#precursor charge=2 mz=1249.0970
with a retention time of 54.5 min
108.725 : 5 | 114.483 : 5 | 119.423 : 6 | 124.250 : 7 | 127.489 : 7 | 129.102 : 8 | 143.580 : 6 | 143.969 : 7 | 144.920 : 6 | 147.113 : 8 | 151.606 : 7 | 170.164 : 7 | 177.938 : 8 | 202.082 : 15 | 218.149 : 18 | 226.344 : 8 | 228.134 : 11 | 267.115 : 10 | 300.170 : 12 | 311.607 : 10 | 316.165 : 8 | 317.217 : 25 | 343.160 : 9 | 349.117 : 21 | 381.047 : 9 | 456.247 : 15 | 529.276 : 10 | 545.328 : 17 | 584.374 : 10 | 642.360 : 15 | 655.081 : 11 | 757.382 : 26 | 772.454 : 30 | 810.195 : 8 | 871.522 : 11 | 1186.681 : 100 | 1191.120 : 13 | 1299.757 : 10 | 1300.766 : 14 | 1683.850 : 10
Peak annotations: 129.102 y1-H2O+ | 147.113 y1+ | 202.082 b2+ | 218.149 y2+ | 228.134 int NL | 316.165 int PAF | 317.217 y3+ | 343.160 int NID | 349.117 b3+ | 456.247 int NIDI | 529.276 int PAFVN | 545.328 y5+ | 642.360 int PAFVNI | 772.454 y7+ | 871.522 y8+ | 1186.681 y11+ | 1299.757 y12+ | 1300.766 y12+ isotope
Plausible peptides:
- SNM[Oxidation]FDQTDENLPAFVNIDIVAK (confidence 90%)
Formula: C109H169N27O38S; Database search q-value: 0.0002; Neutral mass: 2496.179 Da

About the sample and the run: Species sampled: Prevotella intermedia ATCC 25611 = DSM 20706. Sample details: strain: ATCC 25611. The enzyme used for digestion was trypsin. The experiment used Orbitrap Fusion Lumos as its mass spectrometer.